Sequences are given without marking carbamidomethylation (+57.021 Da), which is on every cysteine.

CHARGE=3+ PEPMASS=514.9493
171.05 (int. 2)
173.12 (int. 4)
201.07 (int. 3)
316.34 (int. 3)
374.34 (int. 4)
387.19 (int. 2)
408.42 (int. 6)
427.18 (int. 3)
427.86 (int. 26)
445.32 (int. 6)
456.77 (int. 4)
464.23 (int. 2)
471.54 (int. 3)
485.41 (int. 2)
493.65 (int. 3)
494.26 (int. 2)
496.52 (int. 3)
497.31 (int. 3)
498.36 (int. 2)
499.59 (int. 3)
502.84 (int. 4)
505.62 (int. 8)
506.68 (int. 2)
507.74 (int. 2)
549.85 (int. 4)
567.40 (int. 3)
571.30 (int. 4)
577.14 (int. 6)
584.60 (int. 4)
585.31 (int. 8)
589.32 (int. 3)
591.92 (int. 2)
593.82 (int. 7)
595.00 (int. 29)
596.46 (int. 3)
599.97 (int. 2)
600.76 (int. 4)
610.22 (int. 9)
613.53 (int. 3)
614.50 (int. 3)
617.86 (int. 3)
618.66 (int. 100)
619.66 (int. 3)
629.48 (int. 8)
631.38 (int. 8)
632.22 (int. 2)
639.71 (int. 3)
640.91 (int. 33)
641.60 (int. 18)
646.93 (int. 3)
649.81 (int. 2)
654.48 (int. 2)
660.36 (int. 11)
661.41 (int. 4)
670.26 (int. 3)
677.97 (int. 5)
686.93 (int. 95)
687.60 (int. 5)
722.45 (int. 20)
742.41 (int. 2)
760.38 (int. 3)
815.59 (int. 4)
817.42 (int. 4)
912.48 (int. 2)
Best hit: VADAKQLGEWAGLGK
How sure: 0.99
Modified residues: none | Elemental formula: C69H111N19O21 | Calculated monoisotopic mass: 1541.8202 Da | Error: +3.8 ppm | Share of listed intensity explained: 30% | Source protein: Small ribosomal subunit protein eS12 (RPS12, P48589) | Taxon: Saccharomyces cerevisiae | Measured neutral mass: 1541.826 Da | Residues whose order the peaks leave open: Q6-L7, G12-K15
Fragment assignments: b2 at 171.05; y4 at 374.34; y5 at 445.32; b5 at 485.41; b10^2 at 549.85; y11^2 at 593.82; y12^2 at 629.48; y6 at 631.38; y6+i at 632.22; y13^2 at 686.93; y14^2 at 722.45; y7 at 760.38; y8 at 817.42

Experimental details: The sample under study is from Saccharomyces cerevisiae. Sample details: material: whole cells; medium: SD medium pH 4.0 with arginine and lysine; time: 1 h; extract: SDS-PAGE gel slice, trypsin digest; silac mix: light untreated control and heavy 1 mM NaNO2. Enzyme used for proteolysis: trypsin. Setup: LTQ Orbitrap, CID. Fragment masses are of low resolution, good to about 0.5 m/z.